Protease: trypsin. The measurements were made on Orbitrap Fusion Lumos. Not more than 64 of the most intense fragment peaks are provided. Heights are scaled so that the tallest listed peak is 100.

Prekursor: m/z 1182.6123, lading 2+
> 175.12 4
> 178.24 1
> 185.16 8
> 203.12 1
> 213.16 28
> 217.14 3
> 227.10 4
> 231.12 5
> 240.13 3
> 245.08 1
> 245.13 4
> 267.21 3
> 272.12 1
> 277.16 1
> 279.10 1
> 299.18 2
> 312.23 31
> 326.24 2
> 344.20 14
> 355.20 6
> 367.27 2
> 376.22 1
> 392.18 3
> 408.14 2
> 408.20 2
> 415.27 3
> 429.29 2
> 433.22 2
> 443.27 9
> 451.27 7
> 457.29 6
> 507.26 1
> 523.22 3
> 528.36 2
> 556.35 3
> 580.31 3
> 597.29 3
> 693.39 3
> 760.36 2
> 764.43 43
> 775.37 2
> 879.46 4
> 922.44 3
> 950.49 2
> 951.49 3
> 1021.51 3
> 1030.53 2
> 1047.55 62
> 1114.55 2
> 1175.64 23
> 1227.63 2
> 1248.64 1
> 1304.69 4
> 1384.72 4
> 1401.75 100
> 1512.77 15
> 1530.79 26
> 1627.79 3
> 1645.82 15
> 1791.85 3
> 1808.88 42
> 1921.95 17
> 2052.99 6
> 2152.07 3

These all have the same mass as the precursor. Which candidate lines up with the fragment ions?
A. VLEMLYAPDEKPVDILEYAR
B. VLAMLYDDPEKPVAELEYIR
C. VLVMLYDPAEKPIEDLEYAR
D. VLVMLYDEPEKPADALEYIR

Choice D, VLVMLYDEPEKPADALEYIR. Matches among the b and y ions: 5 for A, 6 for B, 11 for C and 21 for D.

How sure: high
Peaks accounted for: y1 = 175.12 | a2 = 185.16 | int(VM-CO) = 203.12 | b2 = 213.16 | int(ML-CO) = 217.14 | int(EP) = 227.10 | int(VM) = 231.12 | int(DE) = 245.08 | int(ML) = 245.13 | int(LY) = 277.16 | int(YD) = 279.10 | b3 = 312.23 | int(LVM) = 344.20 | int(PEK) = 355.20 | int(LYD) = 392.18 | int(YDE) = 408.14 | int(MLY) = 408.20 | a4 = 415.27 | b4 = 443.27 | y3 = 451.27 | int(LVML) = 457.29 | int(VMLY) = 507.26 | int(MLYD) = 523.22 | a5 = 528.36 | b5 = 556.35 | y4 = 580.31 | int(PADALE) = 597.29 | y5 = 693.39 | y6 = 764.43 | y7 = 879.46 | y8 = 950.49 | y9-NH3 = 1030.53 | y9 = 1047.55 | y10 = 1175.64 | y11 = 1304.69 | y12-NH3 = 1384.72 | y12 = 1401.75 | y13-H2O = 1512.77 | y13 = 1530.79 | y14-H2O = 1627.79 | y14 = 1645.82 | y15-NH3 = 1791.85 | y15 = 1808.88 | y16 = 1921.95 | y17 = 2052.99 | y18 = 2152.07